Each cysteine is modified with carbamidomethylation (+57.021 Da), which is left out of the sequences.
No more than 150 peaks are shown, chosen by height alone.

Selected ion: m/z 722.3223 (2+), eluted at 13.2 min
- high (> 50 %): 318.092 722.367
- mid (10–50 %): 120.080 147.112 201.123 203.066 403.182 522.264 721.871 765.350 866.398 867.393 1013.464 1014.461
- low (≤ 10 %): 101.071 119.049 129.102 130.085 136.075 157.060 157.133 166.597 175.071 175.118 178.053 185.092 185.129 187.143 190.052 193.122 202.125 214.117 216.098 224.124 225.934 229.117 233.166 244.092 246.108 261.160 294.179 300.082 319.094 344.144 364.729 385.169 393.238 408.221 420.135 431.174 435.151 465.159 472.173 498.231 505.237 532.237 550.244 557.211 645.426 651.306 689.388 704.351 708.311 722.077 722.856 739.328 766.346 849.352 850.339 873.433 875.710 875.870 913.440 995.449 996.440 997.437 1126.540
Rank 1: SDDIFTNENNFK (99%)
Error: -0.9 ppm
Intensity explained: 68%
Backbone bonds with an ion: 10 of 11
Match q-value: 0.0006
Protein match: Uncharacterized protein (DDB_G0271936, Q55AE5)
Marked peaks: imm. F 120.080 | y1-H2O 129.102 | y1-NH3 130.085 | y1 147.112 | a2 175.071 | internal DI-CO 201.123 | internal DI-CO 13C 202.125 | b2 203.066 | internal TN 216.098 | internal DI 229.117 | internal NE 244.092 | internal IF 261.160 | y2 294.179 | b3-H2O 300.082 | b3 318.092 | b3 13C 319.094 | internal DDI 344.144 | a4 403.182 | y3 408.221 | b4 431.174 | internal NENN 472.173 | y8-H2O++ 498.231 | y4-NH3 505.237 | y4 522.264 | y5 651.306 | y6 765.350 | y7 866.398 | y8-H2O 995.449 | y8-NH3 996.440 | y8-NH3 13C 997.437 | y8 1013.464 | y8 13C 1014.461 | y9 1126.540

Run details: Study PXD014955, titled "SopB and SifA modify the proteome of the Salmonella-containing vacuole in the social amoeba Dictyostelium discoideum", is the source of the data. Organisms in this study: Dictyostelium discoideum and Salmonella enterica subsp. enterica serovar Typhimurium str. 14028S. Sample conditions: fraction: gel slice 1. For digestion, trypsin was used. Run on Q Exactive, fragmented with HCD.